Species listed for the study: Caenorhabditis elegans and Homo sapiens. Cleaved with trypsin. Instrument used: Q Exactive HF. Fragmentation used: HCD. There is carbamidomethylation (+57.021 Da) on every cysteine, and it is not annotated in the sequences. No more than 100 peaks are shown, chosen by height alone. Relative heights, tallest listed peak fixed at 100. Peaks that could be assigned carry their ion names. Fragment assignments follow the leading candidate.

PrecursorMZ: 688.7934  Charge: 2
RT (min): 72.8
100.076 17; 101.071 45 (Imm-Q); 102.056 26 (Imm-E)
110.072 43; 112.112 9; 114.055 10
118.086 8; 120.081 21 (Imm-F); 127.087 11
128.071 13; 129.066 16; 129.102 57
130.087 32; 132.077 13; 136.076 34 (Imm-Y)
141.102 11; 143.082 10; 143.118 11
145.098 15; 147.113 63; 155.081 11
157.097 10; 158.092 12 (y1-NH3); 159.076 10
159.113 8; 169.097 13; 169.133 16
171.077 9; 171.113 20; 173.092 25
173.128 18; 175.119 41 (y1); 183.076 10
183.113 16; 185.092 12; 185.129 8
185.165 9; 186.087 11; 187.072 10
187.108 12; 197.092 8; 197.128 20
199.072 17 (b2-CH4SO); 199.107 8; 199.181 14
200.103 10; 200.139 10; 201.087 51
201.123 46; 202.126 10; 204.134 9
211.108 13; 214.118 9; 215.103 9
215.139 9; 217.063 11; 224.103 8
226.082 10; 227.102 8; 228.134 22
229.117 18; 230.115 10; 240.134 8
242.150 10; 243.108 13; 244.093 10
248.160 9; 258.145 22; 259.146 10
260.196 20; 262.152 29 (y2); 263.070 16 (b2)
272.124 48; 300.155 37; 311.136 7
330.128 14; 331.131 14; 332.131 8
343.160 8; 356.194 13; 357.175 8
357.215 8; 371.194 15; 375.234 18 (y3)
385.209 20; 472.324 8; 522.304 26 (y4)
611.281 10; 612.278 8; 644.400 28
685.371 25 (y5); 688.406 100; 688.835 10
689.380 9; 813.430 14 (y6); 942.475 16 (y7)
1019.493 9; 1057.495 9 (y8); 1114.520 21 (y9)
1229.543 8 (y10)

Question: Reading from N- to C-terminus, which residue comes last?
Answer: Residue: arginine (R).

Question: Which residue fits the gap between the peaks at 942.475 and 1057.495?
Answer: The step is 115.020; aspartate (D) has residue mass 115.027 and matches it.

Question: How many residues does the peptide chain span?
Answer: The peptide is 11 residues long.

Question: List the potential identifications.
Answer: M(+15.99)N(+0.98)GDEQYFISR
Match probability: 99%

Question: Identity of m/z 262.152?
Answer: Peak at m/z 262.152, assigned y2: the last 2 residues (SR), charge 1+.